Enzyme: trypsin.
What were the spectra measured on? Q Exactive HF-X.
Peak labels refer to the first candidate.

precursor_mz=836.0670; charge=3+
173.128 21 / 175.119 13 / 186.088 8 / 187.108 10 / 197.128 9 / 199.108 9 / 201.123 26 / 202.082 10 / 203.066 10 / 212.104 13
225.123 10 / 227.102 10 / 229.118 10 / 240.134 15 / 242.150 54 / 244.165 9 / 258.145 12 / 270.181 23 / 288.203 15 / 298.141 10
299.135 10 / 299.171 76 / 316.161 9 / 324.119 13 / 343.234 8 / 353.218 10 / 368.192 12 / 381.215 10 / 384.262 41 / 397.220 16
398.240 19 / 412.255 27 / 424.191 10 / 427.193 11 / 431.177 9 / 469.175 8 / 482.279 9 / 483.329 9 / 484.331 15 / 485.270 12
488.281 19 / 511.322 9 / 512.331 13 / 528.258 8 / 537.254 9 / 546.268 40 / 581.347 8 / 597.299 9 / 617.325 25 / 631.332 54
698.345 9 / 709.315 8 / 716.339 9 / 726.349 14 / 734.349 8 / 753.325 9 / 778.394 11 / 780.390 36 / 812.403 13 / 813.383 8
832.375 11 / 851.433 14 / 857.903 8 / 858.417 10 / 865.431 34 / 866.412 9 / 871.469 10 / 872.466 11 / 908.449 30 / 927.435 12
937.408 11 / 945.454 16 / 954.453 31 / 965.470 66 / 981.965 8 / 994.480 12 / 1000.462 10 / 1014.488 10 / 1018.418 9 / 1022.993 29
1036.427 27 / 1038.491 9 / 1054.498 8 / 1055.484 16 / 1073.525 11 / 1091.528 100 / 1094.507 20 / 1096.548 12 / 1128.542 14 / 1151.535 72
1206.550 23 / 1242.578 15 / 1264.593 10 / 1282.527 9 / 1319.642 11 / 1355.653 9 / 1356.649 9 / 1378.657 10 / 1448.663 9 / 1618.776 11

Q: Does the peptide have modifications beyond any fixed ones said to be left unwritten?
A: Yes, the peptide carries deamidation on N1 and deamidation on N4.

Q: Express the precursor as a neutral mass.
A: Neutral mass: 2505.179 Da; formula: (m/z − 1.00728) × 3.

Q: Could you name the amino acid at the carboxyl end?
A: Arginine [R].

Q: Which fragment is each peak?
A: y1 (175.119); int GGA (186.088); b2 (203.066); y2 (288.203); b3-18 (298.141); b4 (431.177); y4 (488.281); y5 (617.325); y6 (780.390); y7 (851.433); y16^2 (857.903); y8 (908.449); b18^2 (945.454); y9 (965.470); y18^2 (981.965); b9 (1000.462); y10 (1094.507); b10 (1128.542); y11 (1151.535); b11 (1242.578); b12 (1355.653); b12 M+1 (1356.649); y13 (1378.657)

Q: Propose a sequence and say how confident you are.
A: N(+0.98)SLN(+0.98)LTFHAQNLGEGGAYEAELR (confidence 95%)

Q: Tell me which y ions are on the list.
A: y1, y2, y4, y5, y6, y7, y8, y9, y10, y11, y13, y16 and y18.